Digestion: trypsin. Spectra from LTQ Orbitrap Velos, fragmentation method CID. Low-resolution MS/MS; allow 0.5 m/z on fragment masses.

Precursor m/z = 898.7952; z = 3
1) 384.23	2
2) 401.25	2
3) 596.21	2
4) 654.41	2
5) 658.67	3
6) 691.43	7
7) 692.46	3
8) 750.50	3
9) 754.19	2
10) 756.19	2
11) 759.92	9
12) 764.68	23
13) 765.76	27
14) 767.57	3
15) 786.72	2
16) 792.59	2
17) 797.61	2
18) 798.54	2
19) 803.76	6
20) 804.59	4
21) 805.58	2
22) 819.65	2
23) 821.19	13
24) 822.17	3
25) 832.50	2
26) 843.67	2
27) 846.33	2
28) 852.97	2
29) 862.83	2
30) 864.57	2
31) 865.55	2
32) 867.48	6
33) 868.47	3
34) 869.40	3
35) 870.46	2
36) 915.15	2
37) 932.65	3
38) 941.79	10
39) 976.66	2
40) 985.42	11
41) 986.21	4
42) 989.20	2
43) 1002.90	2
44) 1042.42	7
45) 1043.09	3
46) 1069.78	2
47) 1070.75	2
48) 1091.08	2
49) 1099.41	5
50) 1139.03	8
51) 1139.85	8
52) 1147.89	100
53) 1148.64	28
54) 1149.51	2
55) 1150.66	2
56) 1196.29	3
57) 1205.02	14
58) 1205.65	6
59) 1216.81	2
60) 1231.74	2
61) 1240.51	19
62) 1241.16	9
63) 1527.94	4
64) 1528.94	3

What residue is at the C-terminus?
Residue: lysine (K).

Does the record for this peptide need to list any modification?
No, none to report.

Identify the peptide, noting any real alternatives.
SQANPNNSLQLPDVFHQLPQFATK [secure]

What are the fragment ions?
y20 2+ (1147.89), y20 3+ (765.76), y13 2+ (764.68), y22 2+ (1240.51), y21 2+ (1205.02), y14 2+ (821.19), y17 2+ (985.42), y16 2+ (941.79), y6 (691.43), y21 3+ (803.76), y19 2+ (1099.41), y13 (1527.94), y11 2+ (658.67), y13 M+1 (1528.94), y8 (932.65), y6 M+1 (692.46), b4 (401.25), b18 2+ (1002.90), y10 (1216.81)